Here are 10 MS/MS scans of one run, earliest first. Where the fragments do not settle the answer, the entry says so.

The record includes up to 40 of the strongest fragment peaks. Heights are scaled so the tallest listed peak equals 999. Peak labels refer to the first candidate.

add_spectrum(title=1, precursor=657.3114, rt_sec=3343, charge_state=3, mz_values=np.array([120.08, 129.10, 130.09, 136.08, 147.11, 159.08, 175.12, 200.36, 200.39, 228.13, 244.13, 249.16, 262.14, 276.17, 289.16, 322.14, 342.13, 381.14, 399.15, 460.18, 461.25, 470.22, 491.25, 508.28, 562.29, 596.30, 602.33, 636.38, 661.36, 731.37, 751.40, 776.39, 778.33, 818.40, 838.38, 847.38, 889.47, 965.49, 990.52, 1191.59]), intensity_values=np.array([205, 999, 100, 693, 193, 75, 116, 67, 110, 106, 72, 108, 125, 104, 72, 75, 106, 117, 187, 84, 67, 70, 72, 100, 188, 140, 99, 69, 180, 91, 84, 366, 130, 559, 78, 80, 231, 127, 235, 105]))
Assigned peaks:
147.11  y1
262.14  y2
508.28  y4
636.38  y5
751.40  y6
965.49  y8
1191.59  y10
596.30  y10++
847.38  y15++
276.17  b2
778.33  b7
129.10  y1-H2O
130.09  y1-NH3
244.13  y2-H2O
491.25  y4-NH3
838.38  y15-H2O++
342.13  int PED
120.08  imm. F
Assignment: FKEGSDNPEDVDKFVDK via the M+1 peak, 99%
Elemental formula: C86H129N21O32
Explained intensity: 43%
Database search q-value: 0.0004

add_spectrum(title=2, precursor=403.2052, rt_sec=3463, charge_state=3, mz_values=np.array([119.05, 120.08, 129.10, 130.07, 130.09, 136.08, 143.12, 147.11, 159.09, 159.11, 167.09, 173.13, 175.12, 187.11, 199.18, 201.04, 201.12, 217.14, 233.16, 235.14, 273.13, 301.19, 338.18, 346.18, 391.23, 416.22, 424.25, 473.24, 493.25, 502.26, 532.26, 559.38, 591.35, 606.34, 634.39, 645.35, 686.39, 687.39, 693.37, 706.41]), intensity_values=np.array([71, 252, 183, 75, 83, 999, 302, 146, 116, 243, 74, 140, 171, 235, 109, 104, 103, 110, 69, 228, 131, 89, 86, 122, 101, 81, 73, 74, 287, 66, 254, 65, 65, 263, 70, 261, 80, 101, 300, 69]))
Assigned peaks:
175.12  y1
338.18  y2
532.26  y3
645.35  y4
416.22  y5++
473.24  y6++
235.14  a2
136.08  imm. Y
159.09  imm. W
Assignment: YVNWIH[+57.0215]YR, 90%
Elemental formula: C58H78N16O13
Explained intensity: 35%
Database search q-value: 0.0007

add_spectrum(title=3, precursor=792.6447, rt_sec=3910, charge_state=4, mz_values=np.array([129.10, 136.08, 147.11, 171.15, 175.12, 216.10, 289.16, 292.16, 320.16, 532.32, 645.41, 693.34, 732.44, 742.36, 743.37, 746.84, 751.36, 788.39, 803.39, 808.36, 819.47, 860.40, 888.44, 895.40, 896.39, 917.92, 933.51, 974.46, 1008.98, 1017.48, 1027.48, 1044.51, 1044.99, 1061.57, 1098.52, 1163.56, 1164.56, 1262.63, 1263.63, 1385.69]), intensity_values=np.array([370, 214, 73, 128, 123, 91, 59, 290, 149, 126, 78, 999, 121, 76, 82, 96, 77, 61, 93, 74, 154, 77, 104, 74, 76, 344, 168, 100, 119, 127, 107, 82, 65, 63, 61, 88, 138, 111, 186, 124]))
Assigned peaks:
175.12  y1
532.32  y5
645.41  y6
732.44  y7
819.47  y8
933.51  y9
1061.57  y10
742.36  b6
1027.48  b9
1098.52  b10
746.84  b13++
803.39  b14++
860.40  b15++
917.92  b16++
974.46  b17++
1008.98  b18-H2O++
1044.99  b19-NH3++
743.37  b6 isotope
Assignment: RQAEQELGDAHEQLNDLSAQNSSLSAAKR via the M+1 peak, 99%
Elemental formula: C128H212N44O50
Explained intensity: 36%
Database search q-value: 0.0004

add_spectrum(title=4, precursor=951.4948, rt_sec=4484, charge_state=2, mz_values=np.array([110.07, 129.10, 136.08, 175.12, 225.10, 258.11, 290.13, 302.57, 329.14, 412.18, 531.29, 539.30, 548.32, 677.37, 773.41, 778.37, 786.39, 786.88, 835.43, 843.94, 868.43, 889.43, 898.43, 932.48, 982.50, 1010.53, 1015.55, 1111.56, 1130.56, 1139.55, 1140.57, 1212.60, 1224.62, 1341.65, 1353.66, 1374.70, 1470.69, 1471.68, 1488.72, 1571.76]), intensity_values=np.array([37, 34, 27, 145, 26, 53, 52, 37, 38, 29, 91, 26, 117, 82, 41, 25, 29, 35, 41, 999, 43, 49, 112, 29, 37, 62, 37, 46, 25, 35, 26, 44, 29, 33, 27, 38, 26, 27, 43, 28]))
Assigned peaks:
175.12  y1
548.32  y4
677.37  y5
531.29  y8++
843.94  y15++
1224.62  b12
1353.66  b13
835.43  y15-NH3++
136.08  imm. Y
Assignment: VDPATGAVEIRDEPIYR via the M+1 peak, 90%
Elemental formula: C83H133N23O28
Explained intensity: 56%
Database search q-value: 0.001

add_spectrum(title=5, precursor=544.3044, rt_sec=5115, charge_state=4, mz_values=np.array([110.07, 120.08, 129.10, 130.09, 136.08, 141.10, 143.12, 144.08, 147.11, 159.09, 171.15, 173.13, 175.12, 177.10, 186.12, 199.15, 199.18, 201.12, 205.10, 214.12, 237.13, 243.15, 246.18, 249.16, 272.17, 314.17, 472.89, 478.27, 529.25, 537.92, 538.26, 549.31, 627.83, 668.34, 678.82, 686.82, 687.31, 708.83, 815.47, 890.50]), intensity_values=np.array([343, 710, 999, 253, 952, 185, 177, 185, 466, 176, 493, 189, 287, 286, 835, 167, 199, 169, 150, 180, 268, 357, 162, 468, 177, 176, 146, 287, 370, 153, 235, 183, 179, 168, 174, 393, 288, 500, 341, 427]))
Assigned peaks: none made
Assignment: none found

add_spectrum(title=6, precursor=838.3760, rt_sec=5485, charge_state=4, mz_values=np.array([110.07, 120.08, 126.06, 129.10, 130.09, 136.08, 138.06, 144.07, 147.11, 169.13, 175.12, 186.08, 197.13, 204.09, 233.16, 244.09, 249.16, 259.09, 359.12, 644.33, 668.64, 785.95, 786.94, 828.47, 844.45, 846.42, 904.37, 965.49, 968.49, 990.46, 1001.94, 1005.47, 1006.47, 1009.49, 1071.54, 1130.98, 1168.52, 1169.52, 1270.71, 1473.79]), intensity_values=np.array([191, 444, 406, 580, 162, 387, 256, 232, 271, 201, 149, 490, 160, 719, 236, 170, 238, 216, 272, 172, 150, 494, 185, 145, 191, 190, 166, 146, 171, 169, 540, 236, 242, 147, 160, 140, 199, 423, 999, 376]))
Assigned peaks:
844.45  y7
1001.94  y17++
1130.98  y19++
990.46  b11
233.16  a2
120.08  imm. F
Assignment: FIESGGVDGAGVEEPVEEETEDDDSPRKDEL via the M+1 peak, 60%

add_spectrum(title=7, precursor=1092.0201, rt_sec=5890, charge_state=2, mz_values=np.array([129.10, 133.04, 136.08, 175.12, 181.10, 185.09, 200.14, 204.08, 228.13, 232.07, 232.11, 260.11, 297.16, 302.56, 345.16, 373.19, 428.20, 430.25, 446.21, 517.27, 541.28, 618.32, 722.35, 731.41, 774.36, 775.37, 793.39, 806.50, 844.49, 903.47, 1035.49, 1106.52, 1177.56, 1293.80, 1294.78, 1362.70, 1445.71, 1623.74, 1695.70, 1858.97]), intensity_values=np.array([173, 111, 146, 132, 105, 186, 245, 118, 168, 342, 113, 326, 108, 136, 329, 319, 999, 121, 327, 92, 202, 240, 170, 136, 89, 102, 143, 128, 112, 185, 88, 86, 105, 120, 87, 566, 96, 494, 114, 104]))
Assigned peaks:
722.35  y7
793.39  y8
1035.49  y10
1106.52  y11
1177.56  y12
1623.74  y16
232.07  b2
345.16  b3
446.21  b4
129.10  y1-H2O
775.37  y8-H2O
428.20  b4-H2O
541.28  b5-H2O
133.04  a1
204.08  a2
136.08  imm. Y
Assignment: C[+57.0215]ALTIPDYAAANQAGADQFGK via the M+1 peak, 90%
Elemental formula: C94H144N26O32S
Explained intensity: 49%
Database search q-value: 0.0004

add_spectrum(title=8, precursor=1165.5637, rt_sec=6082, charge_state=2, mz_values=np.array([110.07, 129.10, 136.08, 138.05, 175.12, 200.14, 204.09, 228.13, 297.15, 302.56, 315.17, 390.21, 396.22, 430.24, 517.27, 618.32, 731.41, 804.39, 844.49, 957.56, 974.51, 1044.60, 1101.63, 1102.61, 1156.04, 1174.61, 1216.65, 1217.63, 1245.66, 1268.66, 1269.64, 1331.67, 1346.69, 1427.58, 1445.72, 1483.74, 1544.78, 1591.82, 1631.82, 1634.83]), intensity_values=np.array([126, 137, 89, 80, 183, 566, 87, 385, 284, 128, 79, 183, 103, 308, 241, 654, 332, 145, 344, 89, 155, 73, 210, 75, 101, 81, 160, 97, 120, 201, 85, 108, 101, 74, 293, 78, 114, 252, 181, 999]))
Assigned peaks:
175.12  y1
390.21  y4
618.32  y6
804.39  y7
974.51  y9
1174.61  y11
1245.66  y12
1346.69  y13
1483.74  y14
1156.04  precursor-H2O++
110.07  imm. H
Assignment: VATEDWGSHTATVGIWIDAGSR via the M+1 peak, 90%
Elemental formula: C102H153N29O34
Explained intensity: 24%
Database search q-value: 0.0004

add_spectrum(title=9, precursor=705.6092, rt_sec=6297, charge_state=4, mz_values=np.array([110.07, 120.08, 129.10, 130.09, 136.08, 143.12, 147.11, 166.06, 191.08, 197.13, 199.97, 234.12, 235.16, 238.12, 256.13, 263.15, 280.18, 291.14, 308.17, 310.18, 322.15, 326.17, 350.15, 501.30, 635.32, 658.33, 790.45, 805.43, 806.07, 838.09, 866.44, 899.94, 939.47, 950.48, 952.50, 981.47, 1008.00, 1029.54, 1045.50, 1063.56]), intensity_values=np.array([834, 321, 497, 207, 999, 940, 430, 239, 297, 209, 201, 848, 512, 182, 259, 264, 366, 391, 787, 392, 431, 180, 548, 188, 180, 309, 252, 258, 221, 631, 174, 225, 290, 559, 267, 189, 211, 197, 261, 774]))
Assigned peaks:
147.11  y1
310.18  y2
1029.54  y8
939.47  y15++
1008.00  y16++
838.09  y21+++
308.17  b2
129.10  y1-H2O
130.09  y1-NH3
280.18  a2
238.12  int PSA-H2O
256.13  int PSA
635.32  int PSALEH
110.07  imm. H
120.08  imm. F
136.08  imm. Y
Assignment: LH[+57.0215]PSALEHFETSLRDPAFYQLYK, 30%; [+57.0215]-LHPSALEHFETSLRDPAFYQLYK, 10%

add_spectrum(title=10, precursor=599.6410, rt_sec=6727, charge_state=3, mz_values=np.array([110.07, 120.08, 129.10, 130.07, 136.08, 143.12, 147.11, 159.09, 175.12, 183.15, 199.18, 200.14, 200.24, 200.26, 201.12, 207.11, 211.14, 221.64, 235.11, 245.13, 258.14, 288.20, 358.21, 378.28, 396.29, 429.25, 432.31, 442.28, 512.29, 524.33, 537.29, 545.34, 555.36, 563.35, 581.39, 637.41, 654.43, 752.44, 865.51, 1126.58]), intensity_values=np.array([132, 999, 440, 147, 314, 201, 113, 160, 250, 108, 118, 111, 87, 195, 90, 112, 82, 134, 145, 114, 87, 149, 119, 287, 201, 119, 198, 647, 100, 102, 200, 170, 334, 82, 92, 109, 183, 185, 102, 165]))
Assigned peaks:
175.12  y1
442.28  y4
221.64  y4++
555.36  y5
654.43  y6
200.14  b2
183.15  int LP-CO
207.11  int SF-CO
211.14  int LP
235.11  int SF
120.08  imm. F
136.08  imm. Y
159.09  imm. W
Assignment: AKYDDWESFVLPLGR via the M+1 peak, 85%
Elemental formula: C84H122N20O24
Explained intensity: 47%
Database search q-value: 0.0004

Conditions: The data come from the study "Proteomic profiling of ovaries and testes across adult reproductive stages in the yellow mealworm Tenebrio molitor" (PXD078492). The sample was taken from Tenebrio molitor. Experimental condition: material: ovary; time: 1 days post-eclosion. Proteolytic enzyme: trypsin. MS2 spectra: HCD, acquired on Q Exactive HF.